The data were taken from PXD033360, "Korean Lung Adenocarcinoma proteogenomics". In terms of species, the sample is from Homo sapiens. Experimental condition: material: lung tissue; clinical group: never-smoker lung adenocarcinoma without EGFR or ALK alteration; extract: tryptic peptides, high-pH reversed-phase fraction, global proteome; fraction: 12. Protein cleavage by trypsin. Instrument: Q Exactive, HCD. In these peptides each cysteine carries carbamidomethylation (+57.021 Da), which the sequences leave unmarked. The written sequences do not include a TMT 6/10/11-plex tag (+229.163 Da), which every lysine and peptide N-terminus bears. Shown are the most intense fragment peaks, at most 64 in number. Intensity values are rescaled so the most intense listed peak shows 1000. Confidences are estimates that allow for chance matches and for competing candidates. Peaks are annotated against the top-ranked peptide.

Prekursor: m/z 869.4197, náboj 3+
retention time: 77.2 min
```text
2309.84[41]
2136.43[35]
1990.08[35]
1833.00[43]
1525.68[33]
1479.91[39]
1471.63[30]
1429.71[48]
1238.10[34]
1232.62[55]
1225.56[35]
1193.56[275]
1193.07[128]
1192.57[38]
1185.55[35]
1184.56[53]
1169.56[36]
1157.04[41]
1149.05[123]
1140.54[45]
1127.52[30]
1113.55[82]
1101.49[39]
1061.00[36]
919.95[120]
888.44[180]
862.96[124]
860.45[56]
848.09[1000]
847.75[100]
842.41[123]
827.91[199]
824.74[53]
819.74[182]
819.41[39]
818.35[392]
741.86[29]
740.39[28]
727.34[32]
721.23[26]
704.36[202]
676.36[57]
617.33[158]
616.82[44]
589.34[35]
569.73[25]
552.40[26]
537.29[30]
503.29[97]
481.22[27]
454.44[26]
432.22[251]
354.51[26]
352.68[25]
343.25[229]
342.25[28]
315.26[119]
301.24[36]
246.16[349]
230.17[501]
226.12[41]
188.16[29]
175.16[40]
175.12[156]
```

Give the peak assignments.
{"848.09": "precursor-CH4SO+++", "230.17": "intact tag", "818.35": "y(7)+", "246.16": "y(2)+", "432.22": "y(4)+", "343.25": "b(1)+", "704.36": "b(4)+", "888.44": "b(6)+", "617.33": "b(3)+", "175.12": "y(1)+", "315.26": "a(1)+", "503.29": "b(2)+", "1113.55": "b(8)+", "676.36": "a(4)+", "860.45": "a(6)+", "1232.62": "y(9)+", "616.82": "y(9)++", "589.34": "a(3)+"}

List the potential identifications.
LCNSPSPQM(ox)NGKPCEGEAR
P(correct): 0.99

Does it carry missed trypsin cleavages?
Count: 0.

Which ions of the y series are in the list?
y1, y2, y4, y7 and y9.

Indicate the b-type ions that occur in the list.
b1, b2, b3, b4, b6 and b8.

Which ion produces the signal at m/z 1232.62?
At m/z 1232.62: y(9)+, corresponding to the last 9 residues (GKPCEGEAR), charge 1+.